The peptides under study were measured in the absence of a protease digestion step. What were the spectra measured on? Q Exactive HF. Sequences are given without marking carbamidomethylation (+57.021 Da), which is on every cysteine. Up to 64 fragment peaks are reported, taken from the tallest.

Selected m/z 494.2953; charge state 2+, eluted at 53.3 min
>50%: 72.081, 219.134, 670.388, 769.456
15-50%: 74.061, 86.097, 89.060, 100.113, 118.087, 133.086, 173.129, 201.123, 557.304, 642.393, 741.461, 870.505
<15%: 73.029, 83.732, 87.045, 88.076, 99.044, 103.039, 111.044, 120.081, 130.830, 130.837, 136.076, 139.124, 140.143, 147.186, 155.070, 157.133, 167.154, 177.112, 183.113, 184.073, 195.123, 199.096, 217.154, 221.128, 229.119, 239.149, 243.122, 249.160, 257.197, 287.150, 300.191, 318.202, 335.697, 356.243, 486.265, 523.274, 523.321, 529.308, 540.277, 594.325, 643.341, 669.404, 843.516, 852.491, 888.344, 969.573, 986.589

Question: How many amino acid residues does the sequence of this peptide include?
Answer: Residue count: 9.

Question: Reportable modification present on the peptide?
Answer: No, none to report.

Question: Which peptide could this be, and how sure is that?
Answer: RLSEAIVTV (confidence 0.99)

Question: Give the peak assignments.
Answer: V immonium = 72.081; T immonium = 74.061; L/I immonium = 86.097; y1 = 118.087; y2-H2O = 201.123; y2 = 219.134; y3-H2O = 300.191; y3 = 318.202; b6^2+ = 335.697; b4 = 486.265; a5 = 529.308; b5-NH3 = 540.277; b5 = 557.304; a6 = 642.393; b6 = 670.388; a7 = 741.461; b7 = 769.456; b8-H2O = 852.491; b8 = 870.505

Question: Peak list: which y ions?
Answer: y1, y2 and y3.

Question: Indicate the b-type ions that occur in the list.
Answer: b4, b5, b6, b7 and b8.

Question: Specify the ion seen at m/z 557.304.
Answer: m/z 557.304 is labelled b5, which refers to the first 5 residues (RLSEA), charge 1+.